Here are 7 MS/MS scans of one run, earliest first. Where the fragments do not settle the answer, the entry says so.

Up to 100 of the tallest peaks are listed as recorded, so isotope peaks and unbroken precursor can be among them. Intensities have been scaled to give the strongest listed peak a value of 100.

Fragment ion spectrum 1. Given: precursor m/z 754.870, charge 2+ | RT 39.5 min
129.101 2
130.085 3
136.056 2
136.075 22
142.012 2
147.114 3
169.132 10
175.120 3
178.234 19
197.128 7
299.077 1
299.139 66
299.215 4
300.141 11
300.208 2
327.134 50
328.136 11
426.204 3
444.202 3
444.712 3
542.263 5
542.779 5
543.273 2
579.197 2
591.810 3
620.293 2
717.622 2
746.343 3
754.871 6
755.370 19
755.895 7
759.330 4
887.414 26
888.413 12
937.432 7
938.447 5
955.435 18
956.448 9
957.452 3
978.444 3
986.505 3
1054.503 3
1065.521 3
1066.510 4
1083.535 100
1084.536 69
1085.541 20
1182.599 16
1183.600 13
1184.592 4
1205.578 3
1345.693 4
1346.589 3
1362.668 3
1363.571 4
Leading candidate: YYVPVPVETYEK and a sodium ion in place of a proton (+21.982 Da), position not fixed by the fragments (low)
Observed mass: 1507.725 Da
Fragment annotation: 147.114: y1; 887.414: y7; 444.202: y7++; 1083.535: y9; 542.263: y9++; 1182.599: y10; 591.810: y10++; 1345.693: y11; 327.134: b2; 426.204: b3; 129.101: y1-H2O; 130.085: y1-NH3; 1065.521: y9-H2O; 1066.510: y9-NH3; 299.139: a2; 746.343: precursor-NH3++; 754.871: precursor++; 169.132: VP-CO internal; 197.128: VP internal; 136.075: imm Y; 300.141: a2 M+1; 328.136: b2 M+1; 888.413: y7 M+1; 1084.536: y9 M+1; 1085.541: y9 M+2; 1183.600: y10 M+1

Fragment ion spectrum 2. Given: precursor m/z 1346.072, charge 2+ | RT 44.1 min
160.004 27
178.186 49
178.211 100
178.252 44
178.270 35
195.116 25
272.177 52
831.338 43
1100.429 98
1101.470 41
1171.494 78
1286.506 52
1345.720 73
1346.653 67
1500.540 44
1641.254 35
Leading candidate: DNLTLWSSSDADVDAPGDAEDDEPR with an M+1 precursor (low)
Observed mass: 2690.129 Da (M+1 peak)
Fragment annotation: 272.177: y2; 831.338: y7; 1100.429: y10; 1171.494: y11; 1286.506: y12; 1101.470: b10-H2O

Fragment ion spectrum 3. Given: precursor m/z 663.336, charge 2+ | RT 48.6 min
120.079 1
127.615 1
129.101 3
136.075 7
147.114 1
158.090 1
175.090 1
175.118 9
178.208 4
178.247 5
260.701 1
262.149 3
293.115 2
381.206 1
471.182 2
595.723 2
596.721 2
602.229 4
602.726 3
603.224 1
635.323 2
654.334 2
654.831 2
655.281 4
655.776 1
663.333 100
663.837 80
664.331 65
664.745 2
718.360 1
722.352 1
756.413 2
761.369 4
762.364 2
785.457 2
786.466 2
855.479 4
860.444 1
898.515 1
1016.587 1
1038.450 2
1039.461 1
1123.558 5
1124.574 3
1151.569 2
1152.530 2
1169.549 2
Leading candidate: GVYEVPWANIR and a sodium ion in place of a proton (+21.982 Da), position not fixed by the fragments (high)
Observed mass: 1324.657 Da
Fragment annotation: 175.118: y1; 756.413: y6; 855.479: y7; 1169.549: y9; 471.182: b4; 1038.450: b9; 158.090: y1-NH3; 1151.569: y9-H2O; 1152.530: y9-NH3; 129.101: a2; 654.334: precursor-H2O++; 663.333: precursor++; 136.075: imm Y; 654.831: precursor-H2O++ M+1; 663.837: precursor++ M+1; 1039.461: b9 M+1

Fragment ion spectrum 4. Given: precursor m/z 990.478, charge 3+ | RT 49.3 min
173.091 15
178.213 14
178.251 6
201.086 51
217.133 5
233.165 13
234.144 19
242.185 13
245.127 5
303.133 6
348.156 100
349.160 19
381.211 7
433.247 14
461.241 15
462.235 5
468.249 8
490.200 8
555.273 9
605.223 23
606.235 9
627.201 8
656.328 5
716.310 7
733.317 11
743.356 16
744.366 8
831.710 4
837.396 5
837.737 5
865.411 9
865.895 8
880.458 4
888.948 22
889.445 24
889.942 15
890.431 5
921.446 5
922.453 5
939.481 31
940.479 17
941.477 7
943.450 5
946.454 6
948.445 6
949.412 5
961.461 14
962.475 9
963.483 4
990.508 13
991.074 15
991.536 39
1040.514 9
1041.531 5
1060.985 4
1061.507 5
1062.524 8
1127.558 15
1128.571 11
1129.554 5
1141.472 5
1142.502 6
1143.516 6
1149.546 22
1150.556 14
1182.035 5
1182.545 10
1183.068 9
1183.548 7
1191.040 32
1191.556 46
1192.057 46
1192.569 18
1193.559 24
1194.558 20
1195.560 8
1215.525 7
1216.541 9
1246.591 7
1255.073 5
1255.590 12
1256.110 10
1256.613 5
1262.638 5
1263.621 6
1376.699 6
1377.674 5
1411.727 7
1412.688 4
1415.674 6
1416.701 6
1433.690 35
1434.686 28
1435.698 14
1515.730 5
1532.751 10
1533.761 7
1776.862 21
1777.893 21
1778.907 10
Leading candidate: unidentified
Observed mass: 2968.412 Da

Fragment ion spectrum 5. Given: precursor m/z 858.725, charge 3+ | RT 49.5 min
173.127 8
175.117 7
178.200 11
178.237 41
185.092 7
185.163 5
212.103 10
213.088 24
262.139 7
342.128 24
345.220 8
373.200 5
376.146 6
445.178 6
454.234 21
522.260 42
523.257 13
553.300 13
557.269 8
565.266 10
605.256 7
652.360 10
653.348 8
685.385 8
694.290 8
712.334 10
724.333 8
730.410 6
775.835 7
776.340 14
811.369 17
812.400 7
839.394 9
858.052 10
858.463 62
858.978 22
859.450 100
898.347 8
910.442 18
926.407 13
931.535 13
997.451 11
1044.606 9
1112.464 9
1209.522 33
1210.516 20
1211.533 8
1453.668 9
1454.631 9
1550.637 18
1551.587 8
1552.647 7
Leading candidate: EEPNLEVVIPDEPDASDAMPYDK with an M+1 precursor (high)
Monoisotopic mass: 2572.1527 Da
Observed mass: 2573.153 Da (M+1 peak)
Fragment annotation: 262.139: y2; 522.260: y4; 724.333: y6; 926.407: y8; 1112.464: y10; 1209.522: y11; 605.256: y11++; 1550.637: y14; 775.835: y14++; 811.369: b7; 910.442: b8; 565.266: b5-H2O; 342.128: PDE internal; 553.300: PNLEV internal; 776.340: y14++ M+1; 1210.516: y11 M+1

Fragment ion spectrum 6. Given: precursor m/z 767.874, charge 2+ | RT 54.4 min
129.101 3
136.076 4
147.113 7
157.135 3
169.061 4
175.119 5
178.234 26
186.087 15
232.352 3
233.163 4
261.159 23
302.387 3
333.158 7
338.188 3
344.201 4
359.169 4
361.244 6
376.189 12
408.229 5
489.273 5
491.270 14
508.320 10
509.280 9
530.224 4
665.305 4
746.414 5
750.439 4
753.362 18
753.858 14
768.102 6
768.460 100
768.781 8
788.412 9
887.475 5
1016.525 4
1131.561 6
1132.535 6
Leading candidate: ANFADEVADILN(deam)NK (high); alternatively ANFADEVADILNN(deam)K (very low)
Positional isomers that this scan does not fully resolve.
Monoisotopic mass: 1533.7311 Da
Observed mass: 1533.733 Da
Fragment annotation, assuming the first: 147.113: y1; 261.159: y2; 376.189: y3; 489.273: y4; 788.412: y7; 887.475: y8; 1016.525: y9; 1131.561: y10; 186.087: b2; 333.158: b3; 129.101: y1-H2O; 169.061: b2-NH3

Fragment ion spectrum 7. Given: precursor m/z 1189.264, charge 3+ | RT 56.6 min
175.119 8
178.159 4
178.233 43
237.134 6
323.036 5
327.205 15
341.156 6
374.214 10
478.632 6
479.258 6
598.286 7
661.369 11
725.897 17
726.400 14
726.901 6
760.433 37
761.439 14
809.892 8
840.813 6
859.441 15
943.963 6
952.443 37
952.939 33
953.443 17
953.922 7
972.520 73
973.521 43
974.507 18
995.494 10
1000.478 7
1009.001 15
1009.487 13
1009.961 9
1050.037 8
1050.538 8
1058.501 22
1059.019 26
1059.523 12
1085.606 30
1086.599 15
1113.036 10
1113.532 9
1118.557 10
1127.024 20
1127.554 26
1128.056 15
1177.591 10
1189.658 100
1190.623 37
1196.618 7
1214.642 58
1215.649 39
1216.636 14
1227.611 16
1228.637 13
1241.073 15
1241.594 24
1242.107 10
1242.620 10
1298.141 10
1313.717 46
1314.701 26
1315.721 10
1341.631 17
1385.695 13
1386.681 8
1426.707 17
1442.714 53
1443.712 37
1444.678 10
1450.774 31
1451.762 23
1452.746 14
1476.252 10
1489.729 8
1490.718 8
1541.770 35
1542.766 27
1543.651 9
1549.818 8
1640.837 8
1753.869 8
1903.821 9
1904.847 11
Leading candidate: VDGSVGTVGITSHAADELGDIVHVELPDVGASVTAR with a sodium ion in place of a proton (+21.982 Da) (unlocalised) (low)
Observed mass: 3564.770 Da
Fragment annotation: 175.119: y1; 661.369: y7; 760.433: y8; 972.520: y10; 1085.606: y11; 1214.642: y12; 1313.717: y13; 1450.774: y14; 725.897: y14++; 1549.818: y15; 1050.037: y20++; 952.443: b20++; 1009.001: b21++; 1058.501: b22++; 1127.024: b23++; 1241.073: b25++; 1196.618: y12-H2O; 598.286: b7-H2O; 237.134: VH internal; 726.400: y14++ M+1; 726.901: y14++ M+2; 761.439: y8 M+1; 952.939: b20++ M+1; 953.443: b20++ M+2; 973.521: y10 M+1; 1050.538: y20++ M+1; 1215.649: y12 M+1

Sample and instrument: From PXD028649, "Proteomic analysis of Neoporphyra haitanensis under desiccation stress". The sample was taken from Pyropia haitanensis. The sample: material: thalli; treatment: desiccation to 5% relative water content. The digesting enzyme was trypsin. MS instrument: Orbitrap Fusion Lumos | fragmentation: HCD.